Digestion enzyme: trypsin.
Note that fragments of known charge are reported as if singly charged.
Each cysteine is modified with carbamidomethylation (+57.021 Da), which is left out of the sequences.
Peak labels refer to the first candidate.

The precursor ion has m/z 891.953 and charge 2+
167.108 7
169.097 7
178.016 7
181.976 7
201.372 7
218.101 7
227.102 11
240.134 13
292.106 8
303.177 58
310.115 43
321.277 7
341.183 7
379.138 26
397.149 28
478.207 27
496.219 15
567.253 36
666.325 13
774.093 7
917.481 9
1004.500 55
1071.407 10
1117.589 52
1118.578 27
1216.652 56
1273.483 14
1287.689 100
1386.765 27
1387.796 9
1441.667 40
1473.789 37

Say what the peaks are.
m/z 303.18: y_2
m/z 917.48: y_8
m/z 1004.50: y_9
m/z 1117.59: y_10
m/z 1216.65: y_11
m/z 1287.69: y_12
m/z 1386.77: y_13
m/z 1473.79: y_14
m/z 310.12: b_3
m/z 397.15: b_4
m/z 496.22: b_5
m/z 567.25: b_6
m/z 666.33: b_7
m/z 292.11: b_3-H2O
m/z 379.14: b_4-H2O
m/z 478.21: b_5-H2O

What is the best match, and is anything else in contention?
DGHSVAVLSGELTVDQR (99%)

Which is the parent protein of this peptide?
RNA helicase (LOC113508311, A0A7E5X1L6, Trichoplusia ni), residues 343 to 359.

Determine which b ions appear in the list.
b3, b4, b5, b6 and b7.

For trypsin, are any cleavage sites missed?
None were missed.